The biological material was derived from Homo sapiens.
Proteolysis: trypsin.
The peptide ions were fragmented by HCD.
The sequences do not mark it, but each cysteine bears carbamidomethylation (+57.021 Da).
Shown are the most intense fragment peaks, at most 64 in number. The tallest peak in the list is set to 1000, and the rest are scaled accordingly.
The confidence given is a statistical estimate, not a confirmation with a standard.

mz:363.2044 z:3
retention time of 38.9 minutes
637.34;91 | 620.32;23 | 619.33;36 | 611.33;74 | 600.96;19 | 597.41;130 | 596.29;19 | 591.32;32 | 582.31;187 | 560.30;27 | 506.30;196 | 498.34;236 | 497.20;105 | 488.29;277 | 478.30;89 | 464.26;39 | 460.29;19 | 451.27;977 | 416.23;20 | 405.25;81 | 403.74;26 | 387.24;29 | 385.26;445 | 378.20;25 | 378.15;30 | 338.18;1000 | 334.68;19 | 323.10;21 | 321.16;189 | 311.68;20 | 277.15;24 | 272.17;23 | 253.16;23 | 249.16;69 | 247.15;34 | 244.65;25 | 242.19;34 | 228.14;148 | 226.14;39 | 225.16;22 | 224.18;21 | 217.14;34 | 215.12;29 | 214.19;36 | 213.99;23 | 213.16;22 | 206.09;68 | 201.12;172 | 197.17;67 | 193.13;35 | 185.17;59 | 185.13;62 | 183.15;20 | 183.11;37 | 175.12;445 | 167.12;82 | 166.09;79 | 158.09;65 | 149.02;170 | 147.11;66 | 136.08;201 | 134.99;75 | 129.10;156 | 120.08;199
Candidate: KIYTMIYR, almost certain, 99%
Modified residues: none; Formula: C51H82N12O12S; Intensity explained: 58%; Cleavages seen: 6 of 7; Measured neutral mass: 1086.591 Da; Residues whose order the peaks leave open: K1-I2
Ions assigned: 175.12: y1, 338.18: y2, 451.27: y3, 226.14: y3^2, 582.31: y4, 242.19: b2, 405.25: b3, 506.30: b4, 637.34: b5, 158.09: y1-NH3, 321.16: y2-NH3, 224.18: b2-H2O, 225.16: b2-NH3, 387.24: b3-H2O, 488.29: b4-H2O, 244.65: b4-H2O^2, 619.33: b5-H2O, 214.19: a2, 478.30: a4, 249.16: int IY-CO, 277.15: int IY, 378.20: int IYT, 136.08: immonium Y